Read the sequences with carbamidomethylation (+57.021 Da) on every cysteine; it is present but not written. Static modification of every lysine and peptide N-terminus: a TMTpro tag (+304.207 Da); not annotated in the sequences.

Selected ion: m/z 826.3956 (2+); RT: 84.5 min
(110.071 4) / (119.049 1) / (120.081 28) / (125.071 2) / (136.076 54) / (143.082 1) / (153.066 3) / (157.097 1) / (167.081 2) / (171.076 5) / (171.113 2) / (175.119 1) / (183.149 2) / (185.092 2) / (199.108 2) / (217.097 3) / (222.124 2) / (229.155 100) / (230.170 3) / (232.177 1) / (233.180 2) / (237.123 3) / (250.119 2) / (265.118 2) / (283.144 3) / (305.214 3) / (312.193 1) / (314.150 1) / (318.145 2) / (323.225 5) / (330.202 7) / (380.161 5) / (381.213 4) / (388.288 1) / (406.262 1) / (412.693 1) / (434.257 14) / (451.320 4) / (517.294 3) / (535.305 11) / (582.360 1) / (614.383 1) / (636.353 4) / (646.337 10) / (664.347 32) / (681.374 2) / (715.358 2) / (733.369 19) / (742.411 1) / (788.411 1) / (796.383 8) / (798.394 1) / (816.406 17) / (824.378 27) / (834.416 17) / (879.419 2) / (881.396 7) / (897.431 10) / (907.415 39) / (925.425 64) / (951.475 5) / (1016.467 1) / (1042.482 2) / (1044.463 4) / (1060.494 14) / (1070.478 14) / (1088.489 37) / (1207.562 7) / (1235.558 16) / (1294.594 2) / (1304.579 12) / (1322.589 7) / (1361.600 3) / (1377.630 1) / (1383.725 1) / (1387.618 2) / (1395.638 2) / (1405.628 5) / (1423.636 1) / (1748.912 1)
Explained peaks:
mz,ion
120.081,imm. F
136.076,imm. Y
171.113,internal TP-CO
199.108,internal TP
229.155,y2
237.123,internal TY-CO
265.118,internal TY
305.214,tag ion
312.193,y3-H2O
330.202,y3
406.262,a1
434.257,b1
517.294,b2-H2O
535.305,b2
636.353,a3
646.337,b3-H2O
664.347,b3
796.383,a4
824.378,b4
897.431,a5
907.415,b5-H2O
925.425,b5
1060.494,a6
1070.478,b6-H2O
1088.489,b6
1207.562,a7
1235.558,b7
1294.594,a8
1304.579,b8-H2O
1322.589,b8
1395.638,a9
1405.628,b9-H2O
1423.636,b9
Candidate: ETECTYFSTPL, probability 0.99
Modifications: only the fixed ones | Monoisotopic mass: 1650.7772 Da | Precursor mass error: -0.3 ppm | Matched intensity: 78% | Backbone bonds with an ion: 9 of 10 | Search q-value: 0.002 | Observed mass: 1650.777 Da

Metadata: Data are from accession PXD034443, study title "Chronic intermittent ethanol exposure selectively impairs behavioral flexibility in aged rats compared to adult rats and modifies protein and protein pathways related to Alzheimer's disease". Sample: Rattus norvegicus. Conditions of this sample: material: hippocampus; time: aged (70 weeks old at start); tmt mix: ethanol gavage and water gavage rats; fraction: 15. Peptides were produced with trypsin as the protease. Measurements were performed with Q Exactive HF as the instrument.